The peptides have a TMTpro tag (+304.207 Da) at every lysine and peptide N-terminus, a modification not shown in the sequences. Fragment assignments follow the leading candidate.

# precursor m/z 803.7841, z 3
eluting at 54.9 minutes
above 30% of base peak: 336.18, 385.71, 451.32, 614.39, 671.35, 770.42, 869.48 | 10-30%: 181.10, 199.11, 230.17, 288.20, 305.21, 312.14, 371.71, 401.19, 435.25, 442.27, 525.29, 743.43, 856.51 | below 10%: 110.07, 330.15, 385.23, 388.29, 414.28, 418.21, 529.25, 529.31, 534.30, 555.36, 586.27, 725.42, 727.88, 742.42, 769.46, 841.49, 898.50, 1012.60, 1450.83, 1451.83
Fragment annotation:
y1: 451.32
y2: 614.39
y3: 743.43
y4: 856.51
y6: 1012.60
b1: 442.27
b3: 671.35
b3²⁺: 336.18
b4: 770.42
b4²⁺: 385.71
b5: 869.48
b5²⁺: 435.25
b7²⁺: 534.30
b11²⁺: 727.88
y3-H2O: 725.42
b7-H2O²⁺: 525.29
a1: 414.28
a4: 742.42
a5: 841.49
internal PT-H2O: 181.10
internal PT: 199.11
internal PTM-H2O: 312.14
internal PTM: 330.15
internal PTMA: 401.19
internal PTMAQ: 529.25
internal PTMAQG: 586.27
Imm-H: 110.07
tag ion: 305.21
Suggested sequence: HNDVVPTMAQGVLEYK, probability 0.80 or HNDVVPTMAQGVIEYK, probability 0.10
The sequence fits with Ile and with Leu.

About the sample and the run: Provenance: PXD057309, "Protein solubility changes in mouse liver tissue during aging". The sample was obtained from Mus musculus. Experimental condition: run type: fraction series; material: liver; fraction: 48. Cleavage enzyme: trypsin. Measured on Orbitrap Exploris 480 (HCD).